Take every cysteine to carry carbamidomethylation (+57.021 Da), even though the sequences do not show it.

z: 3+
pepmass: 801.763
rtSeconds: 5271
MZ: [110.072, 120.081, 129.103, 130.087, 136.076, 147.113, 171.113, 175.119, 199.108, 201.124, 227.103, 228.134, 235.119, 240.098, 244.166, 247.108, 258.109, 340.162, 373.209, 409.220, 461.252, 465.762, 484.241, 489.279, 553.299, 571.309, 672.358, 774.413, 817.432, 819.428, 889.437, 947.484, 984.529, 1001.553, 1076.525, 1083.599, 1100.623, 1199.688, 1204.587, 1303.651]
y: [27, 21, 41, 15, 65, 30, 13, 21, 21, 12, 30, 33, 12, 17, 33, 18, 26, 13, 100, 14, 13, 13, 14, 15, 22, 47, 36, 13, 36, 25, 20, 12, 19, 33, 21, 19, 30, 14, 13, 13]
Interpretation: QVIHPNQIAVVQEQFTPTPEK - 0.99
PTMs: none; Formula: C108H171N29O33; Theoretical neutral mass: 2402.2594 Da; Intensity explained: 79%; Backbone bonds with an ion: 13 of 20; Protein: Citramalyl-CoA lyase, mitochondrial (Clybl, Q8R4N0); Neutral mass: 2402.267 Da
Fragment ions: immonium H = 110.07 | immonium F = 120.08 | y1-H2O = 129.10 | y1-NH3 = 130.09 | y1 = 147.11 | AV internal = 171.11 | TP internal = 199.11 | PE internal = 227.10 | b2 = 228.13 | HP internal = 235.12 | QE-H2O internal = 240.10 | QE internal = 258.11 | PNQ internal = 340.16 | y3 = 373.21 | b7(2+) = 409.22 | b4-NH3 = 461.25 | b8(2+) = 465.76 | y5-H2O = 553.30 | y5 = 571.31 | y6 = 672.36 | b7 = 817.43 | y7 = 819.43 | y8 = 947.48 | b9-NH3 = 984.53 | b9 = 1001.55 | y9 = 1076.53 | b10-NH3 = 1083.60 | b10 = 1100.62 | b11 = 1199.69 | y10 = 1204.59 | y11 = 1303.65

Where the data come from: Species of origin: Mus musculus. Sample details: strain: C57BL/6J; material: isolated lung alveolar type 2 cells; genotype: Sftpc I73T knock-in (I73T/CreERT). The proteins underwent trypsin digestion. MS/MS on Q Exactive HF, fragmentation by HCD.